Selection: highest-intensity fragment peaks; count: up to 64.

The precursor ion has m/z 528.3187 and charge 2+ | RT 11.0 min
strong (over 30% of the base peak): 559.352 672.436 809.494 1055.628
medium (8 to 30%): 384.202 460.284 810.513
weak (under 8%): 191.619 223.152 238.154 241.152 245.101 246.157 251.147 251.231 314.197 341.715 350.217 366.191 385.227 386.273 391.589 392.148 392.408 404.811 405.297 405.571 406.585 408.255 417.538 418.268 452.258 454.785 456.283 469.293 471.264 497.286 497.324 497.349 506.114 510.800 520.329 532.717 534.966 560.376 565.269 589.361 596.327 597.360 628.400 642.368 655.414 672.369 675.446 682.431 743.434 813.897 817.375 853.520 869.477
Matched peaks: HL-CO internal 223.15 | HL internal 251.15 | VHL internal 350.22 | b_3-H2O 366.19 | b_3 384.20 | y_8²⁺ 454.79 | y_4 460.28 | b_4 497.29 | y_5 559.35 | y_6-NH3 655.41 | y_6 672.44 | y_7 809.49 | parent 1055.63
Likeliest peptide: FVHLVTALR (prob. 99%)
PTMs: none; Molecular formula: C50H82N14O11; Cleavages seen: 5 of 8; Observed mass: 1054.623 Da; Specificity: one end was not made by the enzyme

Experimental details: Digestion protease: trypsin. Fragmentation by CID; spectra measured on timsTOF Pro.